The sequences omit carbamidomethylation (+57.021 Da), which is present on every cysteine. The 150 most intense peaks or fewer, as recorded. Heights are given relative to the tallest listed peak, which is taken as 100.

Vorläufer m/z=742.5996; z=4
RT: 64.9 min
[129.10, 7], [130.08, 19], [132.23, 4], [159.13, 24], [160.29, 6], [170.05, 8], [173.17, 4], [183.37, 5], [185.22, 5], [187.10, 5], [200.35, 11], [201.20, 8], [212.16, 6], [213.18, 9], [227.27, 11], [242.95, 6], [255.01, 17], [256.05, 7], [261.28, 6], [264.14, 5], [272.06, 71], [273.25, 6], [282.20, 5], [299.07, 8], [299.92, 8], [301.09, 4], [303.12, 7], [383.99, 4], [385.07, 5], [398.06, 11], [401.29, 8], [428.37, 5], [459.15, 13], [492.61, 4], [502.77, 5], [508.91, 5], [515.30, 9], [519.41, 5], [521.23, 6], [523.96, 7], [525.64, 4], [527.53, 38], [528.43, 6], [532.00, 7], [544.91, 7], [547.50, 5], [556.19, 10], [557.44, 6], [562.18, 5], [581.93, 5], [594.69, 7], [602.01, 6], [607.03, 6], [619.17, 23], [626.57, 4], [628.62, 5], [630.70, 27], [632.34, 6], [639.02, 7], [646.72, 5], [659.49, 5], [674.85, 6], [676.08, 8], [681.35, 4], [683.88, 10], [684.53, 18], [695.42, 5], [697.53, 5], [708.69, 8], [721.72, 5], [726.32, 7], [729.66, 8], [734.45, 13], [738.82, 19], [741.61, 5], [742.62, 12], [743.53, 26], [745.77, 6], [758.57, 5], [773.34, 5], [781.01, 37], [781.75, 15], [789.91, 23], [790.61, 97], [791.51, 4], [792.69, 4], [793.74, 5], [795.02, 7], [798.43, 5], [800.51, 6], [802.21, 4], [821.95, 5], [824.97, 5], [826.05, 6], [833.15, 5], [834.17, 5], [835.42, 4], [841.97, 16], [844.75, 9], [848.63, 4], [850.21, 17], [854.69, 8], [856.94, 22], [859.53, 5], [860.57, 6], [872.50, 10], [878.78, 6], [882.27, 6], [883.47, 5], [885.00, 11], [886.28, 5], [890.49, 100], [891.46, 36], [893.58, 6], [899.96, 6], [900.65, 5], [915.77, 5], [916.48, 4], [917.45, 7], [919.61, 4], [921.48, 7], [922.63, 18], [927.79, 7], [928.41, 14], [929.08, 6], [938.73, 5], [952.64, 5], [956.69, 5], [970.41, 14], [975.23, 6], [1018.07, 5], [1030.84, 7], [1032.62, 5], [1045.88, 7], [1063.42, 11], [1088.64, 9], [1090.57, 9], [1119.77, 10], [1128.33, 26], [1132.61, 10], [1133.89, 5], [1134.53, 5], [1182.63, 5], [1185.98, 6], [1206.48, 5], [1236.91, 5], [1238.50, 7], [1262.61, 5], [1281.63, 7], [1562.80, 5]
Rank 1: WITANKEWCSIPDSFSEGFKADHNK (99%)
PTMs: only the fixed ones
Elemental formula: C133H191N35O41S
Calculated monoisotopic mass: 2966.3657 Da
Precursor mass error: +1.2 ppm
Cleavages seen: 12 of 24
Protein match: Uncharacterized protein (BK022_27555, A0A1S1NKF1)
Position in protein: 124-148
Taxon: Methylorubrum extorquens
Residues the ladder does not order: W1-T3, A4-E7, C9-I11, P12-D13, S16-E17, K20-D22, N24-K25
Labelled peaks:
y1-NH3: 130.08
Imm-W: 159.13
y2: 261.28
a2: 272.06
b2-H2O: 282.20
y3: 398.06
b3: 401.29
b8^2+: 515.30
y12^2+: 683.88
y14-H2O^2+: 781.01
y14^2+: 789.91
b14^2+: 844.75
y7: 859.53
y8: 916.48
y17^2+: 970.41
y18^2+: 1063.42
b19-H2O^2+: 1119.77
b19^2+: 1128.33
y10: 1132.61

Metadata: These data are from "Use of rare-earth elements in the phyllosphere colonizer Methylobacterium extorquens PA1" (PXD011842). Material from Methylorubrum extorquens PA1 was analysed. Conditions of this sample: strain: PA1; material: bacterial cells. The protein sample was treated with trypsin for digestion. Instrument: Orbitrap Fusion (fragmentation by HCD). Fragment m/z values are accurate only to about 0.5.